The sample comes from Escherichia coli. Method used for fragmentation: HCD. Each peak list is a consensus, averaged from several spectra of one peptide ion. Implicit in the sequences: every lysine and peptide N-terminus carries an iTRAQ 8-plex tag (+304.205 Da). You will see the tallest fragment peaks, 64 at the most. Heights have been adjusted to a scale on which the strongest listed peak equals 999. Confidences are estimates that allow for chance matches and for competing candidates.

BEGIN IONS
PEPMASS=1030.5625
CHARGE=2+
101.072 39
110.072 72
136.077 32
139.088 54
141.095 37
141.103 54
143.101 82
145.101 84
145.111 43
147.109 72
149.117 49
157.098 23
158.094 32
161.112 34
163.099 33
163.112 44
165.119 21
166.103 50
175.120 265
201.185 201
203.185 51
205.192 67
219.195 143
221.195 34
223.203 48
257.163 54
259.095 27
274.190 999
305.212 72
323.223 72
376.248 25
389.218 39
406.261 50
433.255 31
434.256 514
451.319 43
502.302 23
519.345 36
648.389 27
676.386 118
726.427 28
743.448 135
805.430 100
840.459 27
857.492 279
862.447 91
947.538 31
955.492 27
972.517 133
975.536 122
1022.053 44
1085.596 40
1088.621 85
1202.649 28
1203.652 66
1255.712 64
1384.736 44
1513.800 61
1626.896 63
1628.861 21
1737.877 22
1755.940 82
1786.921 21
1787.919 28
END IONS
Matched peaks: y(2) 274.190, b(1) 434.256, y(7) 857.492, y(1) 175.120, y(6) 743.448, y(8) 972.517, b(6) 975.536, b(3) 676.386, b(4) 805.430, b(5) 862.447, b(7) 1088.621, intact tag 305.212, b(8) 1203.652, y(11) 1255.712, y(14) 1626.896, y(13) 1513.800, y(2)-NH3 257.163, a(1) 406.261, p-NH3^2+ 1022.053, y(12) 1384.736, y(9) 1085.596, imm Q 101.072, y(3) 389.218, a(2) 519.345, y(1)-NH3 158.094, a(6) 947.538, y(6)-NH3 726.427, y(7)-NH3 840.459, int. EE 259.095, a(3) 648.389, y(8)-NH3 955.492, y(4) 502.302
Matches:
1. EIEEGLIN(+0.98)NQILDVR	98%
PTMs: deamidation on N8; Elemental formula: C82[13C]7H150N23[15N]O31; Theoretical neutral mass: 2059.1104 Da; Bonds covered: 13 of 14; Protein: DNA-directed RNA polymerase subunit omega (rpoZ, P0A800)